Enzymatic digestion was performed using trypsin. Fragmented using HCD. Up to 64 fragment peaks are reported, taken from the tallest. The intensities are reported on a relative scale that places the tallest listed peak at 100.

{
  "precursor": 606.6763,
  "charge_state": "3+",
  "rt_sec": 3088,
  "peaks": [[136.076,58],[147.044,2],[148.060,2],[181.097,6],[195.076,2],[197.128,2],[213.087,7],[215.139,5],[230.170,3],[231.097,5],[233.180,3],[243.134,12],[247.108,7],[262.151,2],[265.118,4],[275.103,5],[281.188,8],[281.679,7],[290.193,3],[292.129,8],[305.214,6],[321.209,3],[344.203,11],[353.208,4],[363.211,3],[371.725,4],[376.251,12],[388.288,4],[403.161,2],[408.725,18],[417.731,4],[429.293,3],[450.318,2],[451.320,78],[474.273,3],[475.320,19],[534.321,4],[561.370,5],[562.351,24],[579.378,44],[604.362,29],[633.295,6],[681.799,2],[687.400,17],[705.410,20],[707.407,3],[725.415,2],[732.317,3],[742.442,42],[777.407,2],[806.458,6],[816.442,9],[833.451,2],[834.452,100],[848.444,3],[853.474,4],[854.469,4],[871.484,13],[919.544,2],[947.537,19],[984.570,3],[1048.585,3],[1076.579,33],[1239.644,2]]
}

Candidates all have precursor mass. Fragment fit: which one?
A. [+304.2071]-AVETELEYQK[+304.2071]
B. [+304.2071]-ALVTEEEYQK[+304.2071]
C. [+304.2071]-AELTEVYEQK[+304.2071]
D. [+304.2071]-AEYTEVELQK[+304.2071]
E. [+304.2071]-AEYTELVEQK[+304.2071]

The answer is A, [+304.2071]-AVETELEYQK[+304.2071].

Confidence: near certain
Peak identities: b5 (834.45), y1 (451.32), imm(Y) (136.08), y2 (579.38), y3 (742.44), b7 (1076.58), b3 (604.36), y2-NH3 (562.35), b4 (705.41), b6 (947.54), b2 (475.32), b4-H2O (687.40), y4 (871.48), b1 (376.25), int EL (243.13), b5-H2O (816.44), int YQ (292.13), int ET-H2O (213.09), y2-NH3++ (281.68), a5 (806.46), cleaved tag (305.21), y2-H2O (561.37), int EL-CO (215.14), int ET (231.10), y3++ (371.73), y4-H2O (853.47), a7 (1048.59), y2++ (290.19), y5 (984.57), y3-NH3++ (363.21), b8 (1239.64), y3-NH3 (725.42), a6 (919.54)